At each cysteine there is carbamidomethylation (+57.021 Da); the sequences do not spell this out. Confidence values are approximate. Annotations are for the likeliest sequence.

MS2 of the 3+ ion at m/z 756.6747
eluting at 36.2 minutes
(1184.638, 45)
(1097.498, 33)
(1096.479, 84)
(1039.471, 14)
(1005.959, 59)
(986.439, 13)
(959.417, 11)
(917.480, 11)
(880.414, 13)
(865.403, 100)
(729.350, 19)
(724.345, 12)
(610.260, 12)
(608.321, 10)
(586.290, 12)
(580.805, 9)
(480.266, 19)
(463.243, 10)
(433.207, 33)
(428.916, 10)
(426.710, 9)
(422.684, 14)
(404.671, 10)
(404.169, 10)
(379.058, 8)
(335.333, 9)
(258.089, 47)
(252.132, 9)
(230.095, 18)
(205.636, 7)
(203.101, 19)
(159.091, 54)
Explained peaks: 159.091 -> imm(W), 230.095 -> a2, 252.132 -> int. PPG, 258.089 -> b2, 433.207 -> y7++, 463.243 -> y4-NH3, 480.266 -> y4, 608.321 -> y5, 610.260 -> b6, 865.403 -> y7, 986.439 -> b10, 1005.959 -> y19++, 1039.471 -> y9, 1096.479 -> y10
ID: PCPPGTFSAAWGSSPCQPHAR - 0.90
Precursor mass error: +1.0 ppm | Bonds covered: 8 of 20 | Source protein: Tumor necrosis factor receptor superfamily member 19L (RELT, Q969Z4) | Organism: Homo sapiens | Observed mass: 2267.002 Da | Residues the ladder does not order: P1-C2, P3-T6, F7-A10, P15-C16, P18-R21

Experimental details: Species of origin: Homo sapiens. Experimental condition: material: urine; method: MStern blot, Q Exactive, 75 min gradient, DDA. The peptides result from digestion with trypsin. The technique used to fragment the peptides was HCD.